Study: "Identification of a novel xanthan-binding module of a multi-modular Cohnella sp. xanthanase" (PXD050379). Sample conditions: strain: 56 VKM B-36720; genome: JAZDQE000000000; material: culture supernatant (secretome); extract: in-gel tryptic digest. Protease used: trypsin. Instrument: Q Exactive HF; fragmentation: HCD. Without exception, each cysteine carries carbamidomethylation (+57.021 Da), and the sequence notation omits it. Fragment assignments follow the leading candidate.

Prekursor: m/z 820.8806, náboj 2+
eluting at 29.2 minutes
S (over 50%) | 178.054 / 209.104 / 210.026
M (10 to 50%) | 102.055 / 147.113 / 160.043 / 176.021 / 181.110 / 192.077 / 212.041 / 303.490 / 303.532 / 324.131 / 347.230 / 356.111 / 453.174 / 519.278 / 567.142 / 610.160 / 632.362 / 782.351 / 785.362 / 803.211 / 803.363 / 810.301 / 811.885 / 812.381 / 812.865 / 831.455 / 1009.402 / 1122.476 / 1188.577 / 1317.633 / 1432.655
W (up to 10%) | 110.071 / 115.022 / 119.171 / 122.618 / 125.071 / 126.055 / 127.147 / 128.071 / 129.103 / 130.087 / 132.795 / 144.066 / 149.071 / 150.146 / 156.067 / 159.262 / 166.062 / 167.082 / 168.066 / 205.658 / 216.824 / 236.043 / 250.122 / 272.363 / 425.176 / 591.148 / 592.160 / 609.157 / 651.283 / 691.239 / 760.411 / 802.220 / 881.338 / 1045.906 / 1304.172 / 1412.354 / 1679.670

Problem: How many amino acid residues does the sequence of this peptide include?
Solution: Peptide length = 15 residues.

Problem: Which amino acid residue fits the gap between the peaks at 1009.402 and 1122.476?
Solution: The gap equals 113.074 and corresponds to leucine or isoleucine (L/I), which has a residue mass of 113.084.

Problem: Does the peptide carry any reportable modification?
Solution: No, none.

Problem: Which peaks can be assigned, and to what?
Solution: y1+ +K 147.113, y3+ +TV 347.230, y5+ +GD 519.278, y6+ +I 632.362, y7+ +Q 760.411, y8+ +A 831.455, y11+ +NNE 1188.577, y12+ +E 1317.633, y13+ +D 1432.655, y14++ +H 785.362, b2+ +AH 209.104, b3+ +D 324.131, b4+ +E 453.174, b7+ +NNE 810.301, b8+ +A 881.338, b9+ +Q 1009.402, b10+ +I 1122.476, y1-H2O+ 129.103, y1-NH3+ 130.087, a2+ 181.110, a4+ 425.176, precursor-H2O++ 811.885, imm. E 102.055, imm. H 110.071

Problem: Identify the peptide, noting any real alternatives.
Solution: AHDENNEAQIGDTVK 0.99

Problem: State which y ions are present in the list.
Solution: y1, y3, y5, y6, y7, y8, y11, y12, y13 and y14.

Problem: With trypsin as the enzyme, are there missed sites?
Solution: No, none.

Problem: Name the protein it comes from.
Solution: Small ribosomal subunit protein uS17 (rpsQ, A0A3D9HUK4, Cohnella phaseoli), residues 48 to 62 (other genes whose proteins hold it: 1).

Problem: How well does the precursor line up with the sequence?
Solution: The deviation from the calculated m/z of 820.8792 is +1.7 ppm.